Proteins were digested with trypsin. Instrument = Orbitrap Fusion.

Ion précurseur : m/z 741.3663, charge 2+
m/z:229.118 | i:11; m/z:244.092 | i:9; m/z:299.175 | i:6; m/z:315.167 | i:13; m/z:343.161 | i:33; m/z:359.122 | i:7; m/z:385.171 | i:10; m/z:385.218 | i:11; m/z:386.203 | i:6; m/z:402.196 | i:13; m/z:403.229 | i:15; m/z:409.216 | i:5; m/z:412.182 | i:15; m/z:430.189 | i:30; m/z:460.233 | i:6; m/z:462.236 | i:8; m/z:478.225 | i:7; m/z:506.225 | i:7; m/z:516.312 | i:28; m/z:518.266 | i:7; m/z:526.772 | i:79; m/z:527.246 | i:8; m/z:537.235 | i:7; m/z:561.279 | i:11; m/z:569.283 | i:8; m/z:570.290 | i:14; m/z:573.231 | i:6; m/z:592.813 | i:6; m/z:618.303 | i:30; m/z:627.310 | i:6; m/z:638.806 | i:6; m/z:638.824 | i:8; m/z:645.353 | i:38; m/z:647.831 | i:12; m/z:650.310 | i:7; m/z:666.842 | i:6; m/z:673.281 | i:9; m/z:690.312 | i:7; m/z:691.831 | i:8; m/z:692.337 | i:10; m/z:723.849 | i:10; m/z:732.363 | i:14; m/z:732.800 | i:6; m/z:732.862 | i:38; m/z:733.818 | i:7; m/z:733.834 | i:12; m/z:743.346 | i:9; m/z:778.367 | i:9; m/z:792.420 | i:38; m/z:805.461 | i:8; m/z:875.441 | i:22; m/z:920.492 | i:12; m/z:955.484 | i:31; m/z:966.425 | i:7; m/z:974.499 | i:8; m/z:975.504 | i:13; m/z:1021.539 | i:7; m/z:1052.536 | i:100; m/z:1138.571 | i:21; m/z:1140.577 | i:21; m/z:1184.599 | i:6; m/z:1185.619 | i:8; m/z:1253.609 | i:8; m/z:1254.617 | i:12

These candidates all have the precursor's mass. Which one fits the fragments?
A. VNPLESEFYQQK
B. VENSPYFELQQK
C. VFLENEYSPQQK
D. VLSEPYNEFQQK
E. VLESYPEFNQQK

Option B. In terms of matched b and y ions, the counts are 2 for A, 17 for B, 4 for C, 3 for D and 3 for E.

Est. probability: 99%
Peak labels: 403.23 (y3), 516.31 (y4), 645.35 (y5), 792.42 (y6), 955.48 (y7), 1052.54 (y8), 526.77 (y8 2+), 570.29 (y9 2+), 1253.61 (y10), 627.31 (y10 2+), 691.83 (y11 2+), 229.12 (b2), 343.16 (b3), 430.19 (b4), 527.25 (b5), 690.31 (b6), 966.43 (b8), 385.22 (y3-H2O), 386.20 (y3-NH3), 518.27 (y8-NH3 2+), 561.28 (y9-H2O 2+), 618.30 (y10-H2O 2+), 412.18 (b4-H2O), 673.28 (b6-NH3), 315.17 (a3), 402.20 (a4), 732.36 (precursor-H2O 2+), 732.86 (precursor-NH3 2+), 244.09 (int EN), 537.24 (int PYFE), 692.34 (y11 2+ 13C)
Likely also present: LGQYTDTIIETTK, 2+, precursor 741.88. Ions: 462.24 (b4), 805.46 (y7), 920.49 (y8), 1021.54 (y9), 1184.60 (y10)